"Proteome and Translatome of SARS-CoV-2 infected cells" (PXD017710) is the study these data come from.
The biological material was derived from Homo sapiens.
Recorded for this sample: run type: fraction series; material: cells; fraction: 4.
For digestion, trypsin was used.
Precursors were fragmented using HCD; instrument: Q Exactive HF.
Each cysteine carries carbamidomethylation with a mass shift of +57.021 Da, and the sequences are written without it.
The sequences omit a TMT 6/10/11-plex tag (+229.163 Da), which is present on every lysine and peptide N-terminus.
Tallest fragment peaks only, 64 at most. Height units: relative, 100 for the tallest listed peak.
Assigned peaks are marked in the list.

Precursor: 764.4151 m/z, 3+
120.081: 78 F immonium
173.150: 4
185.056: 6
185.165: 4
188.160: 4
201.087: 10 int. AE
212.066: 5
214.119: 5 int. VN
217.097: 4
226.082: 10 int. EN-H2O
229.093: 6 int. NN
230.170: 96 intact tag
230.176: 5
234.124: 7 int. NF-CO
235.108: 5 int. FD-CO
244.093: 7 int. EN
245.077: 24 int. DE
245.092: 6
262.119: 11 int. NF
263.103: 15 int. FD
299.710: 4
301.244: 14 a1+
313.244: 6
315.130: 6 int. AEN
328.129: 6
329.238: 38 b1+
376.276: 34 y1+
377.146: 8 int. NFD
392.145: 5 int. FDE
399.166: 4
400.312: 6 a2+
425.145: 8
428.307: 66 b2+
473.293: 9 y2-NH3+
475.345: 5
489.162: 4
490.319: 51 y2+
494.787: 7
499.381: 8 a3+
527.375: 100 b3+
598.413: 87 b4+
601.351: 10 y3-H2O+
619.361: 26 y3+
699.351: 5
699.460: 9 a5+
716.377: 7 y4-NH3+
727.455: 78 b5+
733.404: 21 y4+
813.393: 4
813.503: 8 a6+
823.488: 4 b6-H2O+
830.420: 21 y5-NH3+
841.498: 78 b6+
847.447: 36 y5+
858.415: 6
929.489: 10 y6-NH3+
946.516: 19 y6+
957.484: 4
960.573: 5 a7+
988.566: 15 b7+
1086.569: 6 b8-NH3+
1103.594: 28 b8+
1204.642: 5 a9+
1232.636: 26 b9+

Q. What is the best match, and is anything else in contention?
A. VVVAENFDEIVNNENK
Assignment confidence: 99%

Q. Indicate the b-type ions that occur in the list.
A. b1, b2, b3, b4, b5, b6, b7, b8 and b9.

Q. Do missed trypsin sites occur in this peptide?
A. The peptide contains none.

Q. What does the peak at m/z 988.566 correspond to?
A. Identity of m/z 988.566: b7+ - the first 7 residues (VVVAENF), charge 1+.

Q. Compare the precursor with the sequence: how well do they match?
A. The error is +1.0 ppm relative to the theoretical m/z of 764.4143.